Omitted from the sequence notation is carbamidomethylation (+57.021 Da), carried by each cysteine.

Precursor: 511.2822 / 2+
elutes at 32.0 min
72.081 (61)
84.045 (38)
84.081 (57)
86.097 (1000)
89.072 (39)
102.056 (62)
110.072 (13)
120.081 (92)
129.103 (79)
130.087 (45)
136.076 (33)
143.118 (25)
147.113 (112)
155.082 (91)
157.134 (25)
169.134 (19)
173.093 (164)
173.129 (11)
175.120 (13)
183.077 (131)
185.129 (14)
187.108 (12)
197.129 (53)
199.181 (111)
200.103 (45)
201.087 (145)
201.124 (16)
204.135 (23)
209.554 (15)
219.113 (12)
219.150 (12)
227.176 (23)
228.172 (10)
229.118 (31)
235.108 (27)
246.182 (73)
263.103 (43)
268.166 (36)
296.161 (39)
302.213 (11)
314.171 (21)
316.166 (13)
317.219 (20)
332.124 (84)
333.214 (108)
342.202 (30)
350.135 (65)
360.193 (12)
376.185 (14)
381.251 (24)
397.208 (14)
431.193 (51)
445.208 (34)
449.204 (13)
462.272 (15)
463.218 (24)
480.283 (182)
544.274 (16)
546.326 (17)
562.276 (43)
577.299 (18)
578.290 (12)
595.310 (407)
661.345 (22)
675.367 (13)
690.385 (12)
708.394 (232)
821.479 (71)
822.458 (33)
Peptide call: EALIDFSVK
Match probability: 0.99
Close rivals: n/a
Molecular formula: C47H76N10O15
Monoisotopic mass: 1020.5492 Da
Precursor error: +0.7 ppm
Matched intensity: 83%
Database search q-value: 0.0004
Observed mass: 1020.550 Da
Stretches of unproven order: E1-A2
Ions assigned:
y1+ 147.113
y2+ 246.182
y3+ 333.214
y4+ 480.283
y5+ 595.310
y6+ 708.394
y7+ 821.479
b2+ 201.087
b3+ 314.171
y1-H2O+ 129.103
y1-NH3+ 130.087
y2-H2O+ 228.172
y4-H2O+ 462.272
y5-H2O+ 577.299
y6-H2O+ 690.385
b2-H2O+ 183.077
b3-H2O+ 296.161
a1+ 102.056
a2+ 173.093
internal-AL-CO 157.134
internal-AL 185.129
internal-SV 187.108
internal-LI-CO 199.181
internal-ID-CO 201.124
internal-LI 227.176
internal-ID 229.118
internal-FS 235.108
internal-DF 263.103
internal-DFS-H2O 332.124
internal-LID 342.202
internal-DFS 350.135
internal-IDF 376.185
internal-DFSV 449.204
internal-IDFS 463.218
immonium V 72.081
immonium E-H2O 84.045
immonium K-NH3 84.081
immonium L/I 86.097
immonium F 120.081

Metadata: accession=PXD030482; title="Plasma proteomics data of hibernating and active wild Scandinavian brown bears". Organism: Ursus arctos arctos. Experimental condition: material: blood plasma (EDTA); extract: 50K MWCO filter permeate. Digested with trypsin. MS/MS on Q Exactive HF, fragmentation by HCD.